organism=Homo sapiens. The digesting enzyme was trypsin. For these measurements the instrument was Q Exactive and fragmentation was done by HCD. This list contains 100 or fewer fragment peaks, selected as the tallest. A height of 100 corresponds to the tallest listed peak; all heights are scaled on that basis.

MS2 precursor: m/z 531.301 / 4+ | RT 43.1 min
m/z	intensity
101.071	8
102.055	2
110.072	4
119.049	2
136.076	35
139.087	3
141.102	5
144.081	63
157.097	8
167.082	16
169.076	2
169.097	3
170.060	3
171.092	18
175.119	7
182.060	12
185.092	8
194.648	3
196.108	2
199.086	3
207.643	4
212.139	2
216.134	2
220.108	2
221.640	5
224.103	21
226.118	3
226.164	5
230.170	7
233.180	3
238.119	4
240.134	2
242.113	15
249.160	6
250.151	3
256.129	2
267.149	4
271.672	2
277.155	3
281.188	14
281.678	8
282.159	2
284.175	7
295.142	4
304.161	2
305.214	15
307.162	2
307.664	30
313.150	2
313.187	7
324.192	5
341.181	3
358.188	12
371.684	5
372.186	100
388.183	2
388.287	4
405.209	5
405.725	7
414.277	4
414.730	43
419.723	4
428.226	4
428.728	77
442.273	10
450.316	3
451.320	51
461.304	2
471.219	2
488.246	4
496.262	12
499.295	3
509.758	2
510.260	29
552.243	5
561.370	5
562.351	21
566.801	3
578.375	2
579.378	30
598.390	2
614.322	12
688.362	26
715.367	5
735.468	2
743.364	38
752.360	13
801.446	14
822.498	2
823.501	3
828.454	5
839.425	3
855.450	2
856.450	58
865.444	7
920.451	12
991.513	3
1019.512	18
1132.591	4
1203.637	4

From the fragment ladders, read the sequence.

The neutral mass of the precursor (m/z 531.301, 4+) is 2121.175 Da.

y ladder as read from the C-terminus, with water plus a proton (19.018) as the base:
y1 451.320: +432.302 = K(+304.21)
y2 579.378: +128.058 = Q
y(n) 735.468: +156.090 = a gap that fits R, or G + V (order open)
y(n) 822.498: +87.030 = S
Remaining mass between the last y ion and MH+: 1299.68 = an unresolved gap

b series from the N-terminal end, starting value H+ (1.007):
b1 442.273: +441.266 = H with the terminal +304.21
b2 499.295: +57.022 = G
b3 614.322: +115.027 = D
b4 743.364: +129.042 = E
b5 856.450: +113.086 = L/I
b6 1019.512: +163.062 = Y
b7 1132.591: +113.079 = L/I
b8 1203.637: +71.046 = A

The complement of y 822.498 lies 97.05 from b 1203.637: P

What the steps support is [+304.2071]-HGDELYLAPS<156.090>QK[+304.2071]; they leave the rest open. Each L may be isoleucine.

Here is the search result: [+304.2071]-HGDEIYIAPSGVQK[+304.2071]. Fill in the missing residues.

Gap 156.090 -> GV (156.090)
Total: 2121.172 Da calculated, 2121.175 Da from the precursor.

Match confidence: 0.99
Marked peaks: 372.186 [b4++]; 428.728 [b5++]; 856.450 [b5]; 451.320 [y1]; 743.364 [b4]; 136.076 [imm Y]; 579.378 [y2]; 307.664 [b3++]; 510.260 [b6++]; 224.103 [PSG-H2O internal]; 562.351 [y2-NH3]; 1019.512 [b6]; 167.082 [PS-H2O internal]; 305.214 [intact tag]; 242.113 [PSG internal]; 614.322 [b3]; 442.273 [b1]; 281.678 [y2-NH3++]; 101.071 [imm Q]; 185.092 [PS internal]; 157.097 [GV internal]; 249.160 [IY-CO internal]; 828.454 [a5]; 561.370 [y2-H2O]; 141.102 [AP-CO internal]; 715.367 [a4]; 221.640 [b1++]; 226.164 [y1++]; 419.723 [b5-H2O++]; 1132.591 [b7]; 1203.637 [b8]; 414.277 [a1]; 238.119 [APS-H2O internal]; 110.072 [imm H]; 277.155 [IY internal]; 991.513 [a6]; 499.295 [b2]; 250.151 [b2++]; 566.801 [b7++]; 341.181 [PSGV internal]; 169.097 [AP internal]; 102.055 [imm E]; 735.468 [y4]; 256.129 [APS internal]; 313.150 [APSG internal]; 822.498 [y5]